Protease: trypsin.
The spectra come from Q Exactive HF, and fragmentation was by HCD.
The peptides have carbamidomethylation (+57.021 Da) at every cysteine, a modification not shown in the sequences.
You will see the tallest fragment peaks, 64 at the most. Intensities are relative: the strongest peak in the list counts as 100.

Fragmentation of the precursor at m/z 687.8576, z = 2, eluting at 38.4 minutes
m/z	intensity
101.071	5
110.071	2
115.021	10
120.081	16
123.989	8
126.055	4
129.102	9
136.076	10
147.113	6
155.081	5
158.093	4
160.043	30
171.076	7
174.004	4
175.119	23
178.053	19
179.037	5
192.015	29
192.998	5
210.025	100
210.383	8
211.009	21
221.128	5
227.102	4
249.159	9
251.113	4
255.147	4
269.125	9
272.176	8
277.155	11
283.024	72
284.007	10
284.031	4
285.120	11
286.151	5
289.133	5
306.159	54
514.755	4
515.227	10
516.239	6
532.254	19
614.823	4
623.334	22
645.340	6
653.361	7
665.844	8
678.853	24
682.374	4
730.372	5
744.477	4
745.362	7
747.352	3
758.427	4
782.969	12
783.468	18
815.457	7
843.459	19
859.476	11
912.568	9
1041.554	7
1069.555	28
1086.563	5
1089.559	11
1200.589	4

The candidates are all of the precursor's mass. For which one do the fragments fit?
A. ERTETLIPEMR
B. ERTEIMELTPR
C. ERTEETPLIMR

Option: A; peptide: ERTETLIPEMR. How many b and y ions match? 14 for A, 8 for B and 9 for C.

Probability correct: 99%
Annotation: y1 at 175.119, y2 at 306.159, y4 at 532.254, y5 at 645.340, y6 at 758.427, y7 at 859.476, y9 at 1089.559, y10(2+) at 623.334, b2 at 286.151, b4 at 516.239, b6 at 730.372, b7 at 843.459, b9 at 1069.555, b10 at 1200.589, y1-NH3 at 158.093, y2-NH3 at 289.133, y4-NH3 at 515.227, y10-NH3(2+) at 614.823, b2-NH3 at 269.125, a7 at 815.457, a9 at 1041.554, parent-H2O(2+) at 678.853